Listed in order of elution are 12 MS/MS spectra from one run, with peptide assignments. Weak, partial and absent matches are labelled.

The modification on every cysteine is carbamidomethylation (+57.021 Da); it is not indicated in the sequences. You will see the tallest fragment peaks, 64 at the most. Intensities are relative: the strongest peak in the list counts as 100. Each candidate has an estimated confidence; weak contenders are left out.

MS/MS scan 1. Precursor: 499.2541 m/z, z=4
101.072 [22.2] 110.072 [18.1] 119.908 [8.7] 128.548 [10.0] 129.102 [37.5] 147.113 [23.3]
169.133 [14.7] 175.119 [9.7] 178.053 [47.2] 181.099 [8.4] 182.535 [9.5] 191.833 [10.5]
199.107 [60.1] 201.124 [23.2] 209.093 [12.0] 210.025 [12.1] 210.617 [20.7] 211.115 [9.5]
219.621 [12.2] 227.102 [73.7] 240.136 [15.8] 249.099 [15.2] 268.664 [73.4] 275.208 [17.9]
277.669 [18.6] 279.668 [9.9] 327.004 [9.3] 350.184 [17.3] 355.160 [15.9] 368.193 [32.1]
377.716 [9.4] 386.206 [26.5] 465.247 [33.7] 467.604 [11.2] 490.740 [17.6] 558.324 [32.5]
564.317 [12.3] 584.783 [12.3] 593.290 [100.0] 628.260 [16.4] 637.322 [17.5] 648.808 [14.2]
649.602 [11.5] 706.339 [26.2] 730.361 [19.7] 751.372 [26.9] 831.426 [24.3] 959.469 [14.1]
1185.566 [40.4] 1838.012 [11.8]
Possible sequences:
  EKQPVPEPEQTGDGPEKK as its M+1 isotope - high
Intensity explained: 48%
Observed mass: 1992.987 Da (M+1 peak)
Fragment annotation: 593.290 (y11^2) | 1185.566 (y11) | 129.102 (y1-H2O) | 465.247 (b4-H2O) | 558.324 (y5) | 368.193 (b3-H2O) | 386.206 (b3) | 706.339 (y13^2) | 831.426 (y8) | 147.113 (y1) | 101.072 (imm(Q)) | 730.361 (y7) | 275.208 (y2) | 628.260 (int(PEQTGD)) | 355.160 (int(PEQ)) | 240.136 (b2-H2O) | 648.808 (y12-H2O^2) | 959.469 (y9) | 584.783 (y11-NH3^2) | 564.317 (b5-H2O) | 279.668 (y5^2)

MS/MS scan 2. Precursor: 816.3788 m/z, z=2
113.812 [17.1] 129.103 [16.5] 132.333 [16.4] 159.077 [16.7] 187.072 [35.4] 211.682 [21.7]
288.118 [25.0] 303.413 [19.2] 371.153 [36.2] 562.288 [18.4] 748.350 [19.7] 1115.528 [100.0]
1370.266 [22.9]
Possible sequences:
  DATTQPAAQADAN[+0.9840]GTAK - medium
Observed mass: 1630.743 Da
Fragment annotation: 1115.528 (y12) | 371.153 (b4-H2O) | 187.072 (b2) | 288.118 (b3) | 748.350 (y8) | 562.288 (y6) | 159.077 (a2) | 129.103 (y1-H2O)

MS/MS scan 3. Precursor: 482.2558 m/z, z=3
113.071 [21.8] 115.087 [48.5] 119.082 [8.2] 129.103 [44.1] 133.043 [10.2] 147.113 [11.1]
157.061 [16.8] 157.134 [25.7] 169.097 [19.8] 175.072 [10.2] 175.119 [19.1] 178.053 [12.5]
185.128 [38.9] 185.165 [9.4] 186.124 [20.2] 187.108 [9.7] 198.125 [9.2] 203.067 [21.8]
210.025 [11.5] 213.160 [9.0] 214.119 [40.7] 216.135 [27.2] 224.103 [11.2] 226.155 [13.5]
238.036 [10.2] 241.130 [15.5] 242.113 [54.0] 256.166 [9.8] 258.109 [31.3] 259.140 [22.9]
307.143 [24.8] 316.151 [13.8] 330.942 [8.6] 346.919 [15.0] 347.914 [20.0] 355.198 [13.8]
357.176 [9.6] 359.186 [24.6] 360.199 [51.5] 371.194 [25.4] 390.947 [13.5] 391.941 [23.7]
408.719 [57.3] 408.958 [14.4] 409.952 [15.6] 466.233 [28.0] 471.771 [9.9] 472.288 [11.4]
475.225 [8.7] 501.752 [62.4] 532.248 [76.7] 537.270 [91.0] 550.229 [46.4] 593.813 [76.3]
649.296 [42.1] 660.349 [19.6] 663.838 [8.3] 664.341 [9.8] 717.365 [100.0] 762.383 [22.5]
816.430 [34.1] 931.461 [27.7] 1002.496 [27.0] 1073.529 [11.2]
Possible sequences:
  TRLAADVGKGDGQR as its M+1 isotope - fairly high
Intensity explained: 54%
Observed mass: 1443.746 Da (M+1 peak)
Fragment annotation: 717.365 (y7) | 537.270 (y11^2) | 532.248 (y5) | 593.813 (y12^2) | 501.752 (y10^2) | 408.719 (y8^2) | 360.199 (y3) | 185.128 (int(LA)) | 816.430 (y8) | 258.109 (int(AAD)) | 466.233 (y9^2) | 931.461 (y9) | 1002.496 (y10) | 157.134 (int(LA-CO)) | 371.194 (int(LAAD)) | 359.186 (y7^2) | 186.124 (b3^2) | 660.349 (y6) | 175.119 (y1) | 241.130 (b2-NH3) | 1073.529 (y11) | 256.166 (int(LAA)) | 357.176 (int(AADV)) | 475.225 (y4)

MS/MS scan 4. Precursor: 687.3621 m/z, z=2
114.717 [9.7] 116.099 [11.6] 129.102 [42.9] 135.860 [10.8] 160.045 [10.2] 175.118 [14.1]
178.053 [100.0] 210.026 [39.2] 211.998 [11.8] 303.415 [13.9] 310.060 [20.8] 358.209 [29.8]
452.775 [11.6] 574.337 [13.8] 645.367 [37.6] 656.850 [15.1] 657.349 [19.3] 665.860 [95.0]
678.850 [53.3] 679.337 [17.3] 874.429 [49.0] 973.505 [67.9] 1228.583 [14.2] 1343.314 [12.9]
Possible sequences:
  KDRVNDALNATR as its M+1 isotope - medium
  KDRVN[+0.9840]DALNATR - very low
Either deamidation, or the instrument picked a heavier isotope.
Observed mass: 1372.710 Da (M+1 peak)
Fragment annotation for the first candidate: 973.505 (y9) | 874.429 (y8) | 645.367 (y6) | 175.118 (y1) | 574.337 (y5)

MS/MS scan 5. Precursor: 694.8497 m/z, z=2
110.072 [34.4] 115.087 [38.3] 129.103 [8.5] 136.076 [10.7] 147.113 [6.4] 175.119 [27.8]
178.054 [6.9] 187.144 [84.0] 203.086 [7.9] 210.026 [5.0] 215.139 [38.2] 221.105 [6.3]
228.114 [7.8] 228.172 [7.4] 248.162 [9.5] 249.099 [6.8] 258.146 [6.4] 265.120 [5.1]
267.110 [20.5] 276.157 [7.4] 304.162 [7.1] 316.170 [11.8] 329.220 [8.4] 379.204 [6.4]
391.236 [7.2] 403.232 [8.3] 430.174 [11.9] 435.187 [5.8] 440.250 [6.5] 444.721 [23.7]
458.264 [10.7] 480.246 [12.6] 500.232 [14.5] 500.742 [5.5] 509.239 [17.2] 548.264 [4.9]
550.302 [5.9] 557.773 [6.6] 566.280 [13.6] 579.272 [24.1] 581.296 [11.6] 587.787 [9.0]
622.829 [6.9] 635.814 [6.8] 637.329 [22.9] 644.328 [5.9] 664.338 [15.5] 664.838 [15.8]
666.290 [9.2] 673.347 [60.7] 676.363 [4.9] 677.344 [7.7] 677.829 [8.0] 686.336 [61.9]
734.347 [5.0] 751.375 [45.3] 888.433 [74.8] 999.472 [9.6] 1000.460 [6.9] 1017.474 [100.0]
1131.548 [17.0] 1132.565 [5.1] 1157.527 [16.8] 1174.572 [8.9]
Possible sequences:
  TLR[+0.9840]EHNSFVER - fairly high
Intensity explained: 62%
Observed mass: 1387.685 Da
Fragment annotation: 1017.474 (y8) | 187.144 (a2) | 888.433 (y7) | 686.336 (precursor-NH3^2) | 751.375 (y6) | 215.139 (b2) | 110.072 (imm(H)) | 175.119 (y1) | 579.272 (y9-NH3^2) | 444.721 (y7^2) | 637.329 (y5) | 267.110 (int(EH)) | 509.239 (y8^2) | 1157.527 (y9-NH3) | 500.232 (y8-H2O^2) | 999.472 (y8-H2O) | 587.787 (y9^2) | 1174.572 (y9) | 403.232 (y3) | 304.162 (y2) | 1000.460 (y8-NH3) | 635.814 (y10-NH3^2) | 249.099 (int(EH-H2O)) | 644.328 (y10^2) | 550.302 (y4)

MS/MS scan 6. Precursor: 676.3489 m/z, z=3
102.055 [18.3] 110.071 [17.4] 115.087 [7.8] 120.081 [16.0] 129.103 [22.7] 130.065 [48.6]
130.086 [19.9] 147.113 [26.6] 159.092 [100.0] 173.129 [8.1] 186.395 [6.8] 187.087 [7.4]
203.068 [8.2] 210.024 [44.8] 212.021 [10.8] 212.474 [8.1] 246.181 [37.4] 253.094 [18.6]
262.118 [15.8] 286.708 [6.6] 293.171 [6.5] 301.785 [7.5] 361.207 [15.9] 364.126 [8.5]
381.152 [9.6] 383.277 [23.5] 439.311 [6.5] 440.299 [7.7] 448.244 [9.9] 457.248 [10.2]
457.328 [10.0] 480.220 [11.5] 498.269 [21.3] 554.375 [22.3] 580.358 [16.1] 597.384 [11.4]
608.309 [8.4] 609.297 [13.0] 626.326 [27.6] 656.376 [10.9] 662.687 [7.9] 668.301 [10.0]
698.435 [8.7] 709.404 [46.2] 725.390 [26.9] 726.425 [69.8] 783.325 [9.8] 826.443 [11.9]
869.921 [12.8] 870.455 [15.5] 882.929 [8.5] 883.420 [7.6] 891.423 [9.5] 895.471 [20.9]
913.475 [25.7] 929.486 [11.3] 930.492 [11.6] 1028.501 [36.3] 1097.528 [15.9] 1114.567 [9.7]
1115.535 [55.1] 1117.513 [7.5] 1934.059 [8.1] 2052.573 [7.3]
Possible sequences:
  RLIGR[+0.9840]EWSDSTVQHDVK - fairly high
Intensity explained: 66%
Observed mass: 2026.025 Da
Fragment annotation: 159.092 (imm(W)) | 726.425 (b6) | 1115.535 (y10) | 709.404 (b6-NH3) | 246.181 (y2) | 1028.501 (y9) | 626.326 (y5) | 725.390 (y6) | 147.113 (y1) | 913.475 (y8) | 383.277 (b3) | 129.103 (y1-H2O) | 498.269 (y4) | 895.471 (b7-NH3) | 130.086 (y1-NH3) | 253.094 (int(HD)) | 102.055 (imm(E)) | 110.071 (imm(H)) | 580.358 (b5-NH3) | 361.207 (y3) | 1097.528 (b9-NH3) | 609.297 (y5-NH3) | 826.443 (y7) | 480.220 (int(VQHD)) | 597.384 (b5) | 448.244 (b7-NH3^2) | 1114.567 (b9) | 381.152 (int(QHD)) | 698.435 (a6) | 608.309 (y5-H2O) | 203.068 (int(SD)) | 440.299 (b4)

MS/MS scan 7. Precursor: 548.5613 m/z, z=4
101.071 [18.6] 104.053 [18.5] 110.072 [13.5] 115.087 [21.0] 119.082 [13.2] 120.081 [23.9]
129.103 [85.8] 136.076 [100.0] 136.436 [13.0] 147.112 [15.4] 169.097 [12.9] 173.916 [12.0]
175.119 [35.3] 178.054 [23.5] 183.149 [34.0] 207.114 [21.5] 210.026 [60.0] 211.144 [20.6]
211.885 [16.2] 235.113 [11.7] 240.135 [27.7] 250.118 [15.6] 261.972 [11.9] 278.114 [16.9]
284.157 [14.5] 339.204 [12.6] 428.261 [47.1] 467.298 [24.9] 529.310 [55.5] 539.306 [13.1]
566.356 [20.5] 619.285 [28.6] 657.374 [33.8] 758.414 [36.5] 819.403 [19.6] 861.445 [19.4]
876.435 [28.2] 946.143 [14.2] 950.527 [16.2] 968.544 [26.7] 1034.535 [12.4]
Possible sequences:
  KVPAAVQ[+0.9840]GERSVPITQTGPVR - medium
  KVPAAVQGERSVPITQTGPVR as its M+1 isotope - very low
Either deamidation, or the instrument picked a heavier isotope.
Observed mass: 2190.216 Da
Fragment annotation for the first candidate: 529.310 (y5) | 428.261 (y4) | 758.414 (y7) | 175.119 (y1) | 657.374 (y6) | 240.135 (int(PAA)) | 968.544 (y9) | 467.298 (b5) | 211.144 (b2-NH3) | 101.071 (imm(Q)) | 339.204 (b7-H2O^2)

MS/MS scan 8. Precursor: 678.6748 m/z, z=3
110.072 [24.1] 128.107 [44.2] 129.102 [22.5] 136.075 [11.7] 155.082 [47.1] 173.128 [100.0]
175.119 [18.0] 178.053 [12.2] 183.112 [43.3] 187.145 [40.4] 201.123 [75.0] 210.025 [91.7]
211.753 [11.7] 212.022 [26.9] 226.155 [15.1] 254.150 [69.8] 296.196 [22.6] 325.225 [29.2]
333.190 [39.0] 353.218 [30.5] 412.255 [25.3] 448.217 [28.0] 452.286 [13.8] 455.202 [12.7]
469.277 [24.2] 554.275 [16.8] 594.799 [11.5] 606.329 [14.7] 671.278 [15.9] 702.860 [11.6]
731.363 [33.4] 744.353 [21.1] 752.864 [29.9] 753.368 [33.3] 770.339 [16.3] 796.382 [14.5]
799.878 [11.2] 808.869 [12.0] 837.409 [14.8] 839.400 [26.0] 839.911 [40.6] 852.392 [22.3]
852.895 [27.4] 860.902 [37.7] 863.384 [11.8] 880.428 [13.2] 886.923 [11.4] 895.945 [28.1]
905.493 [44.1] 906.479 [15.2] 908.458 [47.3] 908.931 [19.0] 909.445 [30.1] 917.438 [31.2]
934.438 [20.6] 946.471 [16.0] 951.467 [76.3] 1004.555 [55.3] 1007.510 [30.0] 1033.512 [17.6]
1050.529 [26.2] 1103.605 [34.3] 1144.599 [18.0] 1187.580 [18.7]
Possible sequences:
  VTLSEGPYHVAQFR[+0.9840]DSAR - fairly high
Intensity explained: 48%
Observed mass: 2033.003 Da
Fragment annotation: 173.128 (a2) | 951.467 (y8) | 201.123 (b2) | 908.458 (y16-H2O^2) | 155.082 (int(GP)) | 183.112 (b2-H2O) | 333.190 (y3) | 860.902 (y15^2) | 753.368 (y13^2 iso1) | 917.438 (y16^2) | 752.864 (y13^2) | 448.217 (y4) | 852.895 (y15-NH3^2 iso1) | 1050.529 (y9) | 110.072 (imm(H)) | 296.196 (b3-H2O) | 852.392 (y15-NH3^2) | 744.353 (y13-NH3^2) | 934.438 (y8-NH3) | 908.931 (y16-NH3^2) | 1187.580 (y10) | 175.119 (y1) | 1033.512 (y9-NH3) | 880.428 (y7) | 455.202 (int(GPYH)) | 808.869 (y14-NH3^2) | 863.384 (y7-NH3) | 136.075 (imm(Y))

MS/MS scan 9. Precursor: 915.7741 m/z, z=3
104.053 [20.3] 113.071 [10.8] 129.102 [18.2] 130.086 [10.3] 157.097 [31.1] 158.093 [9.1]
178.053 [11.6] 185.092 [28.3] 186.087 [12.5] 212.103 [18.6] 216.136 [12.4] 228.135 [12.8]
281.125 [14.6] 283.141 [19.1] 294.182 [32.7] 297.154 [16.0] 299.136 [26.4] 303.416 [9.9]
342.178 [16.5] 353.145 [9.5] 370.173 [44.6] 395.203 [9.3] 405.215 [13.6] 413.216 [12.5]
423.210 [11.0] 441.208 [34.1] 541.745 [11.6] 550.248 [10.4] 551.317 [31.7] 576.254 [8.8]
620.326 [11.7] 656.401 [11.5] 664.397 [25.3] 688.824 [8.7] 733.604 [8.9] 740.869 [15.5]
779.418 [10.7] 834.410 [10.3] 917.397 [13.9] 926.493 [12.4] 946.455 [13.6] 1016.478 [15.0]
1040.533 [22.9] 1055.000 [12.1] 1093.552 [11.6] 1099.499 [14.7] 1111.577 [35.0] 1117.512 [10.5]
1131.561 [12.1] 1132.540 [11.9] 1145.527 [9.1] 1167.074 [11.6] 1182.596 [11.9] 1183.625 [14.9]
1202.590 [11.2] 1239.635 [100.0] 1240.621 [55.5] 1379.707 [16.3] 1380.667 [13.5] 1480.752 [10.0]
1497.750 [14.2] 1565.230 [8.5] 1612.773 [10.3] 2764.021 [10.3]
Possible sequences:
  SPNAASTSSNVTMTRGAANFDIKEFK as its M+1 isotope - low
  SPNAASTSSN[+0.9840]VTMTRGAANFDIKEFK - very low
  SPNAASTSSNVTMTRGAAN[+0.9840]FDIKEFK - very low
Either deamidation, or the instrument picked a heavier isotope.
Observed mass: 2744.300 Da (M+1 peak)
Fragment annotation for the first candidate: 1239.635 (y11) | 370.173 (b4) | 1111.577 (y9) | 441.208 (b5) | 294.182 (y2) | 551.317 (y4) | 157.097 (a2) | 185.092 (b2) | 299.136 (b3) | 664.397 (y5) | 1040.533 (y8) | 104.053 (imm(M)) | 283.141 (int(PNA)) | 212.103 (int(PN)) | 129.102 (y1-H2O) | 342.178 (a4) | 1016.478 (b11) | 1099.499 (b12-H2O) | 281.125 (b3-H2O) | 917.397 (b10) | 405.215 (y3-H2O) | 413.216 (a5) | 186.087 (int(NA)) | 926.493 (y7) | 1182.596 (y10) | 620.326 (y11^2) | 1093.552 (y9-H2O) | 779.418 (y6) | 1117.512 (b12) | 130.086 (y1-NH3) | 353.145 (b4-NH3) | 158.093 (int(NA-CO))

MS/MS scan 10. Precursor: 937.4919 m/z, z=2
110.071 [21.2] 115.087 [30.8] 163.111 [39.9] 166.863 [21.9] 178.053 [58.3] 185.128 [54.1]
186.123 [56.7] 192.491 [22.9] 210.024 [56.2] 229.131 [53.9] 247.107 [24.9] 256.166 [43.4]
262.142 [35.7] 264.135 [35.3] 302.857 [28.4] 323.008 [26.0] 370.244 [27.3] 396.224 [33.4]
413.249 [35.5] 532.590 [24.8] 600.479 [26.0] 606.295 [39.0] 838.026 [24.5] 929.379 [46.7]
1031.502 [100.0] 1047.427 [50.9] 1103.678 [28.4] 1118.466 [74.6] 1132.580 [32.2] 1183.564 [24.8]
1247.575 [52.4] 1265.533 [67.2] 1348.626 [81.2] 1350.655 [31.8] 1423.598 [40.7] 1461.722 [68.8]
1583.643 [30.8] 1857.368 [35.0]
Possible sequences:
  LAARITDTPTNIMNVDK as its M+1 isotope - fairly high
Intensity explained: 32%
Observed mass: 1872.969 Da (M+1 peak)
Fragment annotation: 1031.502 (y9) | 1348.626 (y12) | 1461.722 (y13) | 185.128 (b2) | 1247.575 (y11) | 256.166 (b3) | 606.295 (y5) | 262.142 (y2) | 1132.580 (y10)

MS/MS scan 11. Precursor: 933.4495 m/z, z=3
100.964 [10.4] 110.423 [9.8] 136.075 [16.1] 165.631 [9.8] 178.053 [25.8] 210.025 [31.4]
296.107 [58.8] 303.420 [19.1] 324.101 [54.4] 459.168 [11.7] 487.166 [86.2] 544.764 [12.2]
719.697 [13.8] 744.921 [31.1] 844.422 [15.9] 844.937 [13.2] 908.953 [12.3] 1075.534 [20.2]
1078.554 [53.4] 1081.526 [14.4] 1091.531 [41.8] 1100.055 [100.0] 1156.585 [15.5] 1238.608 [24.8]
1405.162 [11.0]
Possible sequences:
  CYYLPGAR[+0.9840]EPFRPDAPAYAAQVER - fairly high
Intensity explained: 61%
Observed mass: 2797.327 Da
Fragment annotation: 1100.055 (y20^2) | 487.166 (b3) | 296.107 (a2) | 324.101 (b2) | 1091.531 (y20-NH3^2) | 1075.534 (y10) | 136.075 (imm(Y)) | 844.422 (y15^2) | 1156.585 (y21^2) | 908.953 (y16^2) | 459.168 (a3)

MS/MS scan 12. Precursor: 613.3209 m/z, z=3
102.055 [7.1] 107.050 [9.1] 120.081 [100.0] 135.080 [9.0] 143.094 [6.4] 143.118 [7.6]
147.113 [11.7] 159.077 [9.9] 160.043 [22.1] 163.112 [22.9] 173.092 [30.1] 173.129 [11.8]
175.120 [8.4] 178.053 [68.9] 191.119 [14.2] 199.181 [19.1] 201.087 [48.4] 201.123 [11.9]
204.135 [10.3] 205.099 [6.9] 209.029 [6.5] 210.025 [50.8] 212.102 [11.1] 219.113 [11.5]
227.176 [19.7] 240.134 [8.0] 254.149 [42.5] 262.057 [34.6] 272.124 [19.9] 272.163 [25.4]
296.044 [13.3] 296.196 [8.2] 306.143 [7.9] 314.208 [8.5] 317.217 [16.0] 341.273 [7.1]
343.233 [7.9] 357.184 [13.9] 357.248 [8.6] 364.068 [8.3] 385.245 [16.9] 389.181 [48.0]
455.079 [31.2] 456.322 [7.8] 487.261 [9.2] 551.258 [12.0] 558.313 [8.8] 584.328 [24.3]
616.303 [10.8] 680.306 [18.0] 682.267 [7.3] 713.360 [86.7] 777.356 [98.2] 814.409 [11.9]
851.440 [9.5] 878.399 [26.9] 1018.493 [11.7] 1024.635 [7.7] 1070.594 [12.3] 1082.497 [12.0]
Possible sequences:
  ASIILSGLGFTPEM[+15.9949]QTR as its M+1 isotope - high
Intensity explained: 48%
Observed mass: 1836.941 Da (M+1 peak)
Fragment annotation: 120.081 (imm(F)) | 777.356 (y6) | 713.360 (y6-CH4SO) | 389.181 (y6^2) | 254.149 (b3-H2O) | 878.399 (y7) | 272.163 (b3) | 680.306 (y5) | 385.245 (b4) | 357.184 (y6-CH4SO^2) | 1082.497 (y9) | 551.258 (y4) | 814.409 (y7-CH4SO) | 1018.493 (y9-CH4SO) | 616.303 (y5-CH4SO) | 159.077 (b2) | 487.261 (y4-CH4SO) | 357.248 (a4) | 314.208 (int(SII)) | 175.120 (y1) | 296.196 (int(SII-H2O)) | 102.055 (imm(E))

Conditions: The proteins had been digested by trypsin. The spectra come from Q Exactive, and fragmentation was by HCD.